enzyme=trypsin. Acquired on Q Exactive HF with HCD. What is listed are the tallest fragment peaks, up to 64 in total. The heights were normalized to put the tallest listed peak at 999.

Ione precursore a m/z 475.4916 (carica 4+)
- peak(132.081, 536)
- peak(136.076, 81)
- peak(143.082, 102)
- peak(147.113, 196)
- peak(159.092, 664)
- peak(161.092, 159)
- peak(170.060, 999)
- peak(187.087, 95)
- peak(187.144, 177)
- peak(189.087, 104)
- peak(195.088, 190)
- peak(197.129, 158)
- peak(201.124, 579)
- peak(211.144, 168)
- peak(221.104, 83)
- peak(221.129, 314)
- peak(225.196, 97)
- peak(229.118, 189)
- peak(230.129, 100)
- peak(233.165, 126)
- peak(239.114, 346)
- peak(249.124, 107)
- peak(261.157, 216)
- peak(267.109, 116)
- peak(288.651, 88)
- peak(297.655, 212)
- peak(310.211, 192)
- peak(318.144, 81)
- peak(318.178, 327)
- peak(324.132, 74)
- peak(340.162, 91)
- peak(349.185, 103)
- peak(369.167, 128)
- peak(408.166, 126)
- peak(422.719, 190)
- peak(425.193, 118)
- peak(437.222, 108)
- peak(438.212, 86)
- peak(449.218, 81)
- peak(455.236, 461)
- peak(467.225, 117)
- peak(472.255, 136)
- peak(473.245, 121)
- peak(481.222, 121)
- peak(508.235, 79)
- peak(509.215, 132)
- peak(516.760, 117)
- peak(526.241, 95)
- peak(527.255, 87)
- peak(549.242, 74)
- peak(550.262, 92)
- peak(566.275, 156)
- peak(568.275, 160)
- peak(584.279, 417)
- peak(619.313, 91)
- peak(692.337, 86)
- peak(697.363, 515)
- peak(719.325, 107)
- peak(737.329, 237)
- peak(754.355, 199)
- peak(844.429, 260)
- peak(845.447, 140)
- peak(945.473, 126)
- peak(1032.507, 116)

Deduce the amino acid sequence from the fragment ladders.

Converting the precursor at m/z 475.4916 (4+) to neutral mass gives 1897.937 Da.

y fragments, read from the C-terminus, starting with one water and one proton (19.018):
y1 147.113: +128.095 = K
y2 261.157: +114.044 = N
y3 318.178: +57.021 = G
y4 455.236: +137.058 = H
y5 584.279: +129.043 = E
y6 697.363: +113.084 = L/I
y7 844.429: +147.066 = F
y8 945.473: +101.044 = T
y9 1032.507: +87.034 = S
Taking the last y ion from MH+ leaves 866.44 = unidentified residues

b series (read from the N-terminus; start 1.007, a proton):
b(n) 425.193: +424.186 = unidentified residues
b(n) 526.241: +101.048 = T
b(n) 754.355: +228.114 = a gap that could be D + L/I, or E + V

Joining the ladders at b 754.355 and y 1032.507: 113.09 = L/I

These steps get as far as [424.186]T[228.114]LSTFLEHGNK, leaving the gaps open. Mass does not tell L from I, so L stands for either.

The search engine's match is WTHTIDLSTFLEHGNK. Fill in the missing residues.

424.186: WTH, 424.186 by calculation
228.114: ID, 228.111 by calculation
The whole peptide comes to 1897.932 Da, against 1897.937 measured.

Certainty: 0.99
Peak assignments: 147.113 (y1) | 159.092 (immonium W) | 261.157 (y2) | 318.178 (y3) | 324.132 (internal EHG) | 340.162 (internal THT) | 349.185 (y6++) | 422.719 (y7++) | 425.193 (b3) | 437.222 (y4-H2O) | 438.212 (y4-NH3) | 455.236 (y4) | 467.225 (internal HTID) | 473.245 (y8++) | 508.235 (b4-H2O) | 516.760 (y9++) | 526.241 (b4) | 584.279 (y5) | 697.363 (y6) | 754.355 (b6) | 844.429 (y7) | 945.473 (y8) | 1032.507 (y9)